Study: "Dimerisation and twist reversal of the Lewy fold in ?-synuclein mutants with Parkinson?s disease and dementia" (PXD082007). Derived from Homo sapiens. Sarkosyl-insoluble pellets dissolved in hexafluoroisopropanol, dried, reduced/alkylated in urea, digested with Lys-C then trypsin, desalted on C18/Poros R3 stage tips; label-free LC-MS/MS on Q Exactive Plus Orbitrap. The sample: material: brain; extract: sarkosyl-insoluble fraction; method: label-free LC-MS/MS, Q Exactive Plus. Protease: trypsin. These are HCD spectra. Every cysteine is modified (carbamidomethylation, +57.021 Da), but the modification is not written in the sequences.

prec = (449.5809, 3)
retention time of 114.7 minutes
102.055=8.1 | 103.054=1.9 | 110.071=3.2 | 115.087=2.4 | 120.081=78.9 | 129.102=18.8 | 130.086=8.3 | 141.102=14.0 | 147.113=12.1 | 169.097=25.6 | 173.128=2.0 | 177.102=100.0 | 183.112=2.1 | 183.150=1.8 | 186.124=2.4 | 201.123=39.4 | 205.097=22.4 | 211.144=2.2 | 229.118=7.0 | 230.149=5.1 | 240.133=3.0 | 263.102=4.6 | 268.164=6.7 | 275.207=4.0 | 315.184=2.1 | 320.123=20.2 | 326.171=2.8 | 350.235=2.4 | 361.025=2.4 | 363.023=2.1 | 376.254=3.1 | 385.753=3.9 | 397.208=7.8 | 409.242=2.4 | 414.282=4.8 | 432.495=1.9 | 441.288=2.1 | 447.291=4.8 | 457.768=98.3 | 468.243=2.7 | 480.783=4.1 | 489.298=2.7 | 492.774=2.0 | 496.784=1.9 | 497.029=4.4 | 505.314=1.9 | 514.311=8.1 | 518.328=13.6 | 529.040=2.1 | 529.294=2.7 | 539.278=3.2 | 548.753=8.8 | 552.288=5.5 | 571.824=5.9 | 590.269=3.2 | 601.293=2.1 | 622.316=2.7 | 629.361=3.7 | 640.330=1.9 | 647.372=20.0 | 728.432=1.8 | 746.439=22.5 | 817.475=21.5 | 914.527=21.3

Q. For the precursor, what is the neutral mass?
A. The neutral mass is 1345.721 Da, from (m/z − 1.00728) × 3.

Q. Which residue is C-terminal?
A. K (lysine).

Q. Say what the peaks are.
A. 147.113 (y1+), 275.207 (y2+), 376.254 (y3+), 447.291 (y4+), 518.328 (y5+), 647.372 (y6+), 746.439 (y7+), 817.475 (y8+), 409.242 (y8++), 914.527 (y9+), 457.768 (y9++), 514.311 (y10++), 571.824 (y11++), 205.097 (b2+), 320.123 (b3+), 601.293 (b6+), 129.102 (y1-H2O+), 130.086 (y1-NH3+), 629.361 (y6-H2O+), 315.184 (y6-H2O++), 728.432 (y7-H2O+), 177.102 (a2+), 141.102 (internal PA-CO), 169.097 (internal PA), 183.150 (internal LP-CO), 201.123 (internal DL-CO), 211.144 (internal LP), 229.118 (internal DL), 230.149 (internal TK), 263.102 (internal FD), 268.164 (internal PAV), 326.171 (internal DLP), 397.208 (internal DLPA), 468.243 (internal PAVEA), 539.278 (internal PAVEAA), 102.055 (imm E), 120.081 (imm F)

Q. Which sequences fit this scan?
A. GFDLPAVEAATKK - very high, 99%

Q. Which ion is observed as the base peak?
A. The m/z 177.102 peak is a2+, meaning the first 2 residues (GF), charge 1+, minus CO.

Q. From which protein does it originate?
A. Spectrin beta chain, non-erythrocytic 1 (SPTBN1, Q01082), residues 451 to 463.